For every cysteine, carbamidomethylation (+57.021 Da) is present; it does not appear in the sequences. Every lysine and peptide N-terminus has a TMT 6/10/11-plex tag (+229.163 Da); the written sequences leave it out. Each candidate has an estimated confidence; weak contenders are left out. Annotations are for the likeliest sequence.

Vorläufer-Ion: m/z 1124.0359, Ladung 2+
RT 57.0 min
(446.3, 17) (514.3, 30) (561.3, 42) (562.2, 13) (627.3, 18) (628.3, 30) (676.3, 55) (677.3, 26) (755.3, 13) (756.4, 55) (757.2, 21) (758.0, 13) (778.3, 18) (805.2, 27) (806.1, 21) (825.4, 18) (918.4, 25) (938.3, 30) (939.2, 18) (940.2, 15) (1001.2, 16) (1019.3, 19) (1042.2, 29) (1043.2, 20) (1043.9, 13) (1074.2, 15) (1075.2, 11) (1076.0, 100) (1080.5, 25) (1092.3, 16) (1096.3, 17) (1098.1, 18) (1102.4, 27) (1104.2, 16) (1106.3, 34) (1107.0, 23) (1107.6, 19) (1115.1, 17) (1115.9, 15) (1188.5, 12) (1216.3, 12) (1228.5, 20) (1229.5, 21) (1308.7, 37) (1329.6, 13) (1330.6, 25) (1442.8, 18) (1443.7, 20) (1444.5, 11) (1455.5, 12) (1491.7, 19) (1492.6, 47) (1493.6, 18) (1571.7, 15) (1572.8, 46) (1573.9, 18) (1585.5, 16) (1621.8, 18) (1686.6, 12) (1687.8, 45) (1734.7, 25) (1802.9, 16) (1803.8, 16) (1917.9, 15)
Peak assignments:
514.3,y4
627.3,y5
756.4,y6
1042.2,y9
1228.5,y10
1329.6,y11
1442.8,y12
1571.7,y13
1686.6,y14
446.3,b2
561.3,b3
676.3,b4
805.2,b5
918.4,b6
1019.3,b7
1491.7,b11
1115.1,parent-H2O++
562.2,b3 isotope
677.3,b4 isotope
757.2,y6 isotope
1043.2,y9 isotope
1443.7,y12 isotope
Call: TDDDEITWGNDELPIER, probability 99%
Modified residues: only the fixed ones
Calculated mass: 2246.0542 Da
Precursor mass error: +1.4 ppm
Intensity explained: 36%
Backbone bonds with an ion: 10 of 16
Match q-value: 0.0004
From protein: Tyrosine-protein phosphatase non-receptor type 13 (PTPN13, Q12923)
Location: 2144-2160
Taxon: Homo sapiens
Observed mass: 2246.057 Da

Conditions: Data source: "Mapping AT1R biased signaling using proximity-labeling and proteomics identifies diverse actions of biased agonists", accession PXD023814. The sample was obtained from Homo sapiens. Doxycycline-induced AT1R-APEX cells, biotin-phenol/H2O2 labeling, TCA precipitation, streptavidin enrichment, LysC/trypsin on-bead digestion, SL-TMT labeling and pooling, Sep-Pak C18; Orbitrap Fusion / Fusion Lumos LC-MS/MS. Sample conditions: material: cells (streptavidin-enriched proximity-labeled proteins); genotype: doxycycline-inducible AT1R-APEX overexpression; extract: biotin-streptavidin enrichment; method: TMT multiplexed labeling, Orbitrap. The peptides result from digestion with trypsin. The experiment used CID for fragmentation. Fragments were measured at unit resolution, so match them within 0.5 m/z.